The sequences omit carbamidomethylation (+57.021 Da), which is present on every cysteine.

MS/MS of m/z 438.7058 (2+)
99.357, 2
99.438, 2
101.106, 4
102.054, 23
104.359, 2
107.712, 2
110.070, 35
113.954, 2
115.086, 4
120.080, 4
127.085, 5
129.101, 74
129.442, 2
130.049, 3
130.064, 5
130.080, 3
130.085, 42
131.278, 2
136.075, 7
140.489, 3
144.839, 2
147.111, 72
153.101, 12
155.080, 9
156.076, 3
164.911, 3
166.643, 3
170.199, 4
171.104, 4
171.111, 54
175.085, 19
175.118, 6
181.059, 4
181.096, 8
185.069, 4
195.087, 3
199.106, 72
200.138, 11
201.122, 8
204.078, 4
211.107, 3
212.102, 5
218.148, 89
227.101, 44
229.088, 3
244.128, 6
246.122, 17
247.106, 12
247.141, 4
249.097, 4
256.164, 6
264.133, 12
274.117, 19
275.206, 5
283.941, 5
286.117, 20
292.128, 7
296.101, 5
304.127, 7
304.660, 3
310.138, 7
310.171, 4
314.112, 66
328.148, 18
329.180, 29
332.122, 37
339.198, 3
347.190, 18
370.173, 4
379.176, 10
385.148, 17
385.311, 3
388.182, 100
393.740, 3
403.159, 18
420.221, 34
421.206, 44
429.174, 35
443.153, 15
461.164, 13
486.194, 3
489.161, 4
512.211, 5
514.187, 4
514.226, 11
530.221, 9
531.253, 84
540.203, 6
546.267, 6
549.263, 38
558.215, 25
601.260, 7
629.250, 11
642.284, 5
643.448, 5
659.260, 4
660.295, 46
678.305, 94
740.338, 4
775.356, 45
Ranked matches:
1) TPEW(+15.99)EAK [0.90]
Calculated mass: 875.4025 Da
Matched intensity: 74%
Bond coverage: 6 of 6
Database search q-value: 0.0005
Protein match: Probable malate:quinone oxidoreductase (mqo, A5FGX2)
Residues: 458-464
Order taken from the database: none
Peak identities: 147.111 (y1 +K); 218.148 (y2 +A); 347.190 (y3 +E); 549.263 (y4 +W(+15.99)); 678.305 (y5 +E); 775.356 (y6 +P); 388.182 (y6^2); 199.106 (b2 +TP); 328.148 (b3 +E); 530.221 (b4 +W(+15.99)); 659.260 (b5 +E); 129.101 (y1-H2O); 130.085 (y1-NH3); 200.138 (y2-H2O); 201.122 (y2-NH3); 329.180 (y3-H2O); 531.253 (y4-H2O); 660.295 (y5-H2O); 379.176 (y6-H2O^2); 181.096 (b2-H2O); 310.138 (b3-H2O); 512.211 (b4-H2O); 171.111 (a2); 227.101 (internal PE); 304.127 (internal EW(+15.99)-CO); 314.112 (internal EW(+15.99)-H2O); 332.122 (internal EW(+15.99)); 385.148 (internal W(+15.99)EA-H2O); 403.159 (internal W(+15.99)EA); 429.174 (internal PEW(+15.99)); 443.153 (internal EW(+15.99)E-H2O); 461.164 (internal EW(+15.99)E); 558.215 (internal PEW(+15.99)E); 629.250 (internal PEW(+15.99)EA); 101.106 (Imm-K); 102.054 (Imm-E)

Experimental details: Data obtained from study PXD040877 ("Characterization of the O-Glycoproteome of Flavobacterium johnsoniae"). Sample organism: Flavobacterium johnsoniae UW101. Recorded for this sample: strain: UW101; material: soluble fraction; extract: SDS-PAGE gel bands, trypsin digest. Digest: trypsin. Note that the instrument was Orbitrap Fusion Lumos.